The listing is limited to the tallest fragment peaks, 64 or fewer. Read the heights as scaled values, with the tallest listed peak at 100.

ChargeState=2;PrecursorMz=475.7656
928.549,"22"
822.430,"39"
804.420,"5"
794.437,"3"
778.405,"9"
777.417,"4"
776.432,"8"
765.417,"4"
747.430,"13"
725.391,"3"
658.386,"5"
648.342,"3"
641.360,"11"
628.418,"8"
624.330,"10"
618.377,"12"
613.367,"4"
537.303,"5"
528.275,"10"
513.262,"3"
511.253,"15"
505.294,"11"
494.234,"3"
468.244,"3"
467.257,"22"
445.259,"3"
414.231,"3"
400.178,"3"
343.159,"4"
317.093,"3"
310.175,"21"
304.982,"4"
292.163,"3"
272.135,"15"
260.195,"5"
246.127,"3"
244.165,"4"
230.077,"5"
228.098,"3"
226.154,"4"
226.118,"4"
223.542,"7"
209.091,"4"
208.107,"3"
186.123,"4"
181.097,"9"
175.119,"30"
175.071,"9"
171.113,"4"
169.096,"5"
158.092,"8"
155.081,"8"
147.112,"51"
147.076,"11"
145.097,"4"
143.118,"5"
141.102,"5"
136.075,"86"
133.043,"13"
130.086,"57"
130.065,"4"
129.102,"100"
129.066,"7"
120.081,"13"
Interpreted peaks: 129.102 [y1-H2O]; 130.086 [y1-NH3]; 136.075 [imm(Y)]; 143.118 [internal GL-CO]; 147.112 [y1]; 169.096 [b2-NH3]; 171.113 [internal GL]; 186.123 [b2]; 230.077 [internal DN]; 292.163 [y2-H2O]; 310.175 [y2]; 343.159 [internal LDN]; 400.178 [internal GLDN]; 414.231 [b4]; 467.257 [p-NH3^2+]; 511.253 [b5-NH3]; 528.275 [b5]; 537.303 [y4]; 613.367 [a6]; 624.330 [b6-NH3]; 641.360 [b6]; 765.417 [y6]; 776.432 [a7]; 804.420 [b7]; 822.430 [y7]
What it could be:
1. KGLDNLYK (prob. 0.99)
Modified residues: none | Formula: C43H71N11O13 | Precursor mass error: -7.0 ppm | Backbone bonds with an ion: 6 of 7 | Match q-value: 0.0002 | Taxon: Mus musculus | Observed mass: 949.517 Da | Residues the ladder does not order: L3-D4

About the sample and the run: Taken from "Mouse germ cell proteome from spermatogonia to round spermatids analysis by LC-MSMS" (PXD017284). organism=Mus musculus. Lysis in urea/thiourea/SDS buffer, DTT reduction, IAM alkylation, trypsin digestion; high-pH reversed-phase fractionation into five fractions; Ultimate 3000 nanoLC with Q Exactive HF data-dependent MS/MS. Recorded for this sample: material: male germ cells; fraction: fraction 3. The digesting enzyme was trypsin. Fragmentation was carried out by HCD, with Q Exactive HF as the instrument.